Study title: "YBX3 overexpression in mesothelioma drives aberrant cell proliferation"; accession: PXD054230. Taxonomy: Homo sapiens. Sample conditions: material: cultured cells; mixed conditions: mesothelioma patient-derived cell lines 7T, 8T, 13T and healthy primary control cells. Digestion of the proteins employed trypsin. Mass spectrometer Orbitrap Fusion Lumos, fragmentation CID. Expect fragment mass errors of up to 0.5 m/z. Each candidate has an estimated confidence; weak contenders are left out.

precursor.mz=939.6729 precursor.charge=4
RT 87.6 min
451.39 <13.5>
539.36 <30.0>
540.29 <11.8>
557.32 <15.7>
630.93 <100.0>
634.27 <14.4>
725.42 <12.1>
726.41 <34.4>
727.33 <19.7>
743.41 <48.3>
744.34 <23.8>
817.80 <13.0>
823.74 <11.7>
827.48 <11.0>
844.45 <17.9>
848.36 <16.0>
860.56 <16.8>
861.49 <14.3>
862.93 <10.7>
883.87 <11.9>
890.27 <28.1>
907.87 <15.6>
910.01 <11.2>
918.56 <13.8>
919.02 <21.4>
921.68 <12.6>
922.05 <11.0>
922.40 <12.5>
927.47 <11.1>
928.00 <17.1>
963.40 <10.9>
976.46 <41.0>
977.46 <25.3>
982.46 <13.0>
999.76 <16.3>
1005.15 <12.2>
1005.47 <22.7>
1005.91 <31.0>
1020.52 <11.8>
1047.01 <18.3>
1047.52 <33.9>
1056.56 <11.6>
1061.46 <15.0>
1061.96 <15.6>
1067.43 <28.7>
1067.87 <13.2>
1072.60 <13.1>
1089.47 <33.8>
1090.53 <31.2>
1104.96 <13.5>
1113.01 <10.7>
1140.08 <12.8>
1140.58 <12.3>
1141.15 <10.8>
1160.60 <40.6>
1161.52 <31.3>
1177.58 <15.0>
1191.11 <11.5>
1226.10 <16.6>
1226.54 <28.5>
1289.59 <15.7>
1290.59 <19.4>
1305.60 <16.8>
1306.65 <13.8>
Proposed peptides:
  DNLTLWTSDMQGDGEEQNK[TMTpro]EALQDVEDENQ (near certain, 99%)
Calculated mass: 3754.6713 Da | Cleavages seen: 15 of 29 | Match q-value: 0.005 | From protein: 14-3-3 protein epsilon (YWHAE, P62258) | Protein positions: 226-255 | Residues the ladder does not order: D1-L5, S8-M10, G12-D13, G14-E15, N18-K19, D24-V25, E26-Q30
Peaks accounted for:
b5-H2O 539.36
b5 557.32
y5 634.27
b6-H2O 725.42
b6-NH3 726.41
b6-NH3 isotope 727.33
b6 743.41
b6 isotope 744.34
b7 844.45
y7 848.36
y13^2+ 918.56
y8 976.46
y8 isotope 977.46
y14^2+ 982.46
y15^2+ 1047.01
y9 1089.47
y17^2+ 1140.08
y10 1160.60
y10 isotope 1161.52
b10 1177.58
y19^2+ 1226.10
y11 1289.59
b11 1305.60
b11 isotope 1306.65